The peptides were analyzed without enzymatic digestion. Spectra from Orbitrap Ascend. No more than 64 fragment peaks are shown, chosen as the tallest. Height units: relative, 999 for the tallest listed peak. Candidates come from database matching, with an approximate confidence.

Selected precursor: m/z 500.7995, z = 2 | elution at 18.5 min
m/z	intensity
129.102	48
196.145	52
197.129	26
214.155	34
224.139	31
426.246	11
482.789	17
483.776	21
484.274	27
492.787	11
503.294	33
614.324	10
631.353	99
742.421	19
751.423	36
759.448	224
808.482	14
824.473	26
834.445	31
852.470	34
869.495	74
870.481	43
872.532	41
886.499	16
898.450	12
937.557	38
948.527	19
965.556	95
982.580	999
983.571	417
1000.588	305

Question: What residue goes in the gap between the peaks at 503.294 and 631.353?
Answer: The match is glutamine (Q): gap 128.059, residue mass 128.059.

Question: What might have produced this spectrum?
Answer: QLKQRNTL
Confidence in the match: 0.99

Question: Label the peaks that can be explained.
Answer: 1000.588 [precursor], 759.448 [y6], 631.353 [y5], 869.495 [b7], 872.532 [y7], 751.423 [b6-NH3], 852.470 [b7-NH3], 214.155 [a2], 503.294 [y4], 224.139 [b2-H2O], 742.421 [y6-NH3], 426.246 [b7-H2O++], 614.324 [y5-NH3]

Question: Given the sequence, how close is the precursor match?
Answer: The error is +1.9 ppm, given a calculated m/z of 500.7985.

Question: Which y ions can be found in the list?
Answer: y4, y5, y6 and y7.